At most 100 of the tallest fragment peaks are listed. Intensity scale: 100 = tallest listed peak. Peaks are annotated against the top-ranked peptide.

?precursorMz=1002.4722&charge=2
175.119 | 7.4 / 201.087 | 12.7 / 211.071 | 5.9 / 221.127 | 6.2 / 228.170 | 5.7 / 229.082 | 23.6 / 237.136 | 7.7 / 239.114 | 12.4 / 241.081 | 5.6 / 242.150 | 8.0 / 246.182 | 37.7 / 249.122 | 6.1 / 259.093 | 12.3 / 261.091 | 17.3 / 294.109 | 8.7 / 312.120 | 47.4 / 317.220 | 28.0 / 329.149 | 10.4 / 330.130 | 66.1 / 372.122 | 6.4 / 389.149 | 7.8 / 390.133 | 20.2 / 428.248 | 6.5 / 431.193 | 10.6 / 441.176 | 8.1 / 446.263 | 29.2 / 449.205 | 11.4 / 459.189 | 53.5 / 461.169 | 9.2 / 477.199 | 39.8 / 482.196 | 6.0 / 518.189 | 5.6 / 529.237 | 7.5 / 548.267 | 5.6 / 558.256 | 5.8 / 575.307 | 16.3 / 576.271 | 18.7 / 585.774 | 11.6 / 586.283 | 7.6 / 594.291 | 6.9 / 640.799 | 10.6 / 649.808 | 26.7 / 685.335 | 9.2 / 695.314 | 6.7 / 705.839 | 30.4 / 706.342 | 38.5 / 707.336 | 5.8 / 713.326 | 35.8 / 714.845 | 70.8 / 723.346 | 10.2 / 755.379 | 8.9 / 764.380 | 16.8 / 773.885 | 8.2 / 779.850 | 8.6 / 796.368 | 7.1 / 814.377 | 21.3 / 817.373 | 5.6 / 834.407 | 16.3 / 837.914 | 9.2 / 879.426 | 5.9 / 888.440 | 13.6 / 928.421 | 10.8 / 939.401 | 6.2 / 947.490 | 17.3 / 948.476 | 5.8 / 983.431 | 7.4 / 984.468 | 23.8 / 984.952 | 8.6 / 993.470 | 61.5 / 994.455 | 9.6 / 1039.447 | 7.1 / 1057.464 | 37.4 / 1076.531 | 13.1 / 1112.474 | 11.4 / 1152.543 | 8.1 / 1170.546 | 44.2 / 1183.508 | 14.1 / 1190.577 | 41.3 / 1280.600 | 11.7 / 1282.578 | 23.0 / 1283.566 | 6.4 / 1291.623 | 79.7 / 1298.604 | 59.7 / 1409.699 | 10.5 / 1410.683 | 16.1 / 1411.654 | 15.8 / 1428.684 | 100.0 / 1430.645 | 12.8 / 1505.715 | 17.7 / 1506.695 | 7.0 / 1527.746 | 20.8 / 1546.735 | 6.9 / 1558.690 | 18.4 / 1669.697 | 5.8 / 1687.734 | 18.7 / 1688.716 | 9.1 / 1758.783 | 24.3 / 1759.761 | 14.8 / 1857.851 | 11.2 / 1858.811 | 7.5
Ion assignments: 1428.684 y12+; 1291.623 y11+; 714.845 y12++; 330.130 b3+; 993.470 prec-H2O++; 1298.604 b11+; 459.189 b4-H2O+; 312.120 b3-H2O+; 1170.546 b10+; 1190.577 y10+; 477.199 b4+; 706.342 y6+; 246.182 y2+; 1057.464 b9+; 713.326 b6+; 705.839 y12-H2O++; 446.263 y4+; 317.220 y3+; 649.808 b11++; 1758.783 b15+; 229.082 b2+; 814.377 b7+; 1527.746 y13+; 390.133 internal MEE; 1687.734 b14+; 576.271 b5+; 1558.690 b13+; 261.091 internal ME; 947.490 y8+; 764.380 y13++; 834.407 y7+; 575.307 y5+; 1410.683 y12-H2O+; 888.440 y15++; 1076.531 y9+; 201.087 a2+; 239.114 internal HT; 259.093 internal EE; 1280.600 b11-H2O+; 585.774 b10++; 449.205 a4+; 1857.851 b16+; 928.421 b8+; 640.799 b11-H2O++; 461.169 internal MEEA; 837.914 y14++; 685.335 a6+; 755.379 y13-H2O++; 779.850 b13++; 1152.543 b10-H2O+; 242.150 internal LQ; 389.149 internal QME; 237.136 internal VH; 529.237 b9++; 796.368 b7-H2O+; 1039.447 b9-H2O+; 695.314 b6-H2O+; 428.248 y4-H2O+; 372.122 internal MEE-H2O; 221.127 internal TF-CO; 249.122 internal TF; 211.071 b2-H2O+; 879.426 y15-H2O++; 558.256 b5-H2O+; 228.170 y2-H2O+; 817.373 y7-NH3+; 241.081 internal EE-H2O
Top candidate: [Acetyl]-GETFVHTNELQMEEAVK - 75%; alternatively none of these - 25%
Measured neutral mass: 2002.930 Da

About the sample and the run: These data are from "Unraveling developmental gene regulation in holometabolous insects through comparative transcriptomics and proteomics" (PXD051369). In terms of species, the sample is from Bombyx mori. Sample details: material: whole animal; time: pupa, day 3 post-pupation; stage: pupa. Digestion of the proteins employed trypsin. Acquisition details: instrument Orbitrap Exploris 480, fragmentation HCD.